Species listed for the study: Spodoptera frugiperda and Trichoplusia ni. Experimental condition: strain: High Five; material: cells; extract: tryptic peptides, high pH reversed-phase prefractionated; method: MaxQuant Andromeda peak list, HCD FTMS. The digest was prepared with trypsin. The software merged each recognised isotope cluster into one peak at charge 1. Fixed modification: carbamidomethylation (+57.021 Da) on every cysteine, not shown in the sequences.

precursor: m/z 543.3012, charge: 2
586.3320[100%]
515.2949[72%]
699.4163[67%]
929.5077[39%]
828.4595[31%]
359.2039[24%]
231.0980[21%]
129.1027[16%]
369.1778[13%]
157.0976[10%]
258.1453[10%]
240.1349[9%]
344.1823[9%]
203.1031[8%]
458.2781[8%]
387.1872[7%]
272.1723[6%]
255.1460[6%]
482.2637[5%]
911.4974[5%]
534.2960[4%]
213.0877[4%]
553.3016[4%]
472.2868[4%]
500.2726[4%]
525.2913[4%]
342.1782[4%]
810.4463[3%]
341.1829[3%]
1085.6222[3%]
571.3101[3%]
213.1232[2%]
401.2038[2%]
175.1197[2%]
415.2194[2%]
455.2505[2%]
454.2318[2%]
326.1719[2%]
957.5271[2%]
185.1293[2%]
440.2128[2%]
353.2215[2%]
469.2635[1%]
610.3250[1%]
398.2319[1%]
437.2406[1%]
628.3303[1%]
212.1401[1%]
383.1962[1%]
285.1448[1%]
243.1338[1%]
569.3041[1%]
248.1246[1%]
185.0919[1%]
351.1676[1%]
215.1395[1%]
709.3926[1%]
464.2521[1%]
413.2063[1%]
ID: GVTELAGVSPR, probability 99%
Modifications: none | Theoretical neutral mass: 1084.5877 Da | Share of listed intensity explained: 93% | Backbone bonds with an ion: 9 of 10 | Source protein: serine C-palmitoyltransferase (LOC113497126, A0A7E5VVL0) | Residues: 363-373 | Taxon: Trichoplusia ni | Stretches of unproven order: G1-V2
Fragment matches:
129.1027 → a2
157.0976 → b2
175.1197 → y1
185.0919 → internal SP
185.1293 → internal LA
203.1031 → internal TE-CO
213.0877 → internal TE-H2O
215.1395 → internal EL-CO
231.0980 → internal TE
240.1349 → b3-H2O
243.1338 → internal EL
255.1460 → y2-NH3
258.1453 → b3
272.1723 → y2
326.1719 → internal TEL-H2O
341.1829 → internal GVSP
342.1782 → y3-NH3
344.1823 → internal TEL
359.2039 → y3
369.1778 → b4-H2O
387.1872 → b4
415.2194 → internal TELA
458.2781 → y4
482.2637 → b5-H2O
500.2726 → b5
515.2949 → y5
534.2960 → p-H2O++
553.3016 → b6-H2O
569.3041 → y6-NH3
571.3101 → b6
586.3320 → y6
610.3250 → b7-H2O
628.3303 → b7
699.4163 → y7
709.3926 → b8-H2O
810.4463 → y8-H2O
828.4595 → y8
929.5077 → y9